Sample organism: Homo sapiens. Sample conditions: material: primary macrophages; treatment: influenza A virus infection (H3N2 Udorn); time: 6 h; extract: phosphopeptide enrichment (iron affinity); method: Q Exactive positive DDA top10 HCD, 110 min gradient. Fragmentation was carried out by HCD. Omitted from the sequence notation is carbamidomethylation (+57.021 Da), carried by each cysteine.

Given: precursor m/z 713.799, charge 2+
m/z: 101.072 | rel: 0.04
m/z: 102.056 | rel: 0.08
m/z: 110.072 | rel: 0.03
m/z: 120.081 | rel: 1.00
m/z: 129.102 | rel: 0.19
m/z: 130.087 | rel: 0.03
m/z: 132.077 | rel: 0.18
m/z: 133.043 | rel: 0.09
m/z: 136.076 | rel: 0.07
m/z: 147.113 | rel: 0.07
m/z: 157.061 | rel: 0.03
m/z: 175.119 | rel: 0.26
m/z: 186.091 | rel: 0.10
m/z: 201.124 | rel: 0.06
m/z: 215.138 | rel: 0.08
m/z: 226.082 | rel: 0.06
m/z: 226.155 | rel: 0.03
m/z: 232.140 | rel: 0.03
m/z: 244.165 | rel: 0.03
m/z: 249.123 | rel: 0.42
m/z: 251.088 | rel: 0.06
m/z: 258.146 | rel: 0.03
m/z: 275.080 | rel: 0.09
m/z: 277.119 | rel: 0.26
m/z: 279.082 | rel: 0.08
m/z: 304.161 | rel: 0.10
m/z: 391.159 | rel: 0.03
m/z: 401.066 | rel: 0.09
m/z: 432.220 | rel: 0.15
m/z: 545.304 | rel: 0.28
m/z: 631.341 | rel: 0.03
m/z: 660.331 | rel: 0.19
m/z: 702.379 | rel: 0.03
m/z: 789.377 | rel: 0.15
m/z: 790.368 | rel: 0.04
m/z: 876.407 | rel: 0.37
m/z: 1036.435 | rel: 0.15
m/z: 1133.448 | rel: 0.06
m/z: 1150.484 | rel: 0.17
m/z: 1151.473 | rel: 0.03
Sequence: FENCSEDLQER
Probability correct: 99%
Close rivals: none
Modifications: only the fixed ones | Calculated mass: 1425.5831 Da | Share of listed intensity explained: 74% | Bond coverage: 9 of 10 | Protein: Carbonyl reductase [NADPH] 3 (CBR3, O75828) | Position in protein: 147-157 | Organism: Homo sapiens | Order taken from the database: F1-E2
Fragment assignments:
ion	m/z
imm Q	101.072
imm E	102.056
imm F	120.081
imm C(cam)	133.043
y1	175.119
a2	249.123
NC internal	275.080
b2	277.119
y2	304.161
b3	391.159
y3	432.220
y4	545.304
y5	660.331
y6	789.377
y7	876.407
y8	1036.435
y9-17	1133.448
y9	1150.484